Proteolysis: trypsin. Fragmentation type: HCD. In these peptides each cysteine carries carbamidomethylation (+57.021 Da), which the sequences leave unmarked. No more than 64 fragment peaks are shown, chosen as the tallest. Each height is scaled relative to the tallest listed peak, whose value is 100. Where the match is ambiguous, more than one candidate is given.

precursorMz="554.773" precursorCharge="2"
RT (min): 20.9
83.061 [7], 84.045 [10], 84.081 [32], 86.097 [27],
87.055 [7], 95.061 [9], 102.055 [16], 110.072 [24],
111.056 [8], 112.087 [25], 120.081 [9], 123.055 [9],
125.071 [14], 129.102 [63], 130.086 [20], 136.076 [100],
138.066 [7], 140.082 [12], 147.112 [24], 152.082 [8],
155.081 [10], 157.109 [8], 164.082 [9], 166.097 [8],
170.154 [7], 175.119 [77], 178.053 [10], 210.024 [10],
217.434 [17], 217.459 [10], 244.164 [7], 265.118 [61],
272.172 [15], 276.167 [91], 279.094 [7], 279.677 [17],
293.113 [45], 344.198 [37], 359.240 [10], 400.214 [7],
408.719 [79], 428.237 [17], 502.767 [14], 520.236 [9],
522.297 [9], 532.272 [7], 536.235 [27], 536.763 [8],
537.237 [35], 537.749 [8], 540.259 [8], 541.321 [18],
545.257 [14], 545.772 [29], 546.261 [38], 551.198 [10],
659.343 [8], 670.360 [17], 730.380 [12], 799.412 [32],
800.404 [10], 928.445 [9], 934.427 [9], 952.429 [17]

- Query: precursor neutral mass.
  Multiplying (m/z − 1.00728) by 2 gives a neutral mass of 1107.531 Da.

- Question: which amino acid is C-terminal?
  Arginine [R].

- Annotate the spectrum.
  84.05 E-H2O immonium | 86.10 L/I immonium | 87.06 N immonium | 102.06 E immonium | 112.09 R-NH3 immonium | 136.08 Y immonium | 157.11 y1-H2O+ | 175.12 y1+ | 265.12 a2+ | 279.68 y4++ | 293.11 b2+ | 344.20 y5++ | 408.72 y6++ | 428.24 y3-NH3+ | 541.32 y4-NH3+ | 545.77 prec-H2O++ | 546.26 prec-NH3++ | 551.20 b4+ | 670.36 y5-NH3+ | 799.41 y6-NH3+ | 928.45 y7-NH3+ | 934.43 b7+

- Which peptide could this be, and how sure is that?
  * YEEEINRR (prob. 90%)

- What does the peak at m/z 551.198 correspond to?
  The ion b4+ accounts for m/z 551.198: the first 4 residues (YEEE), charge 1+.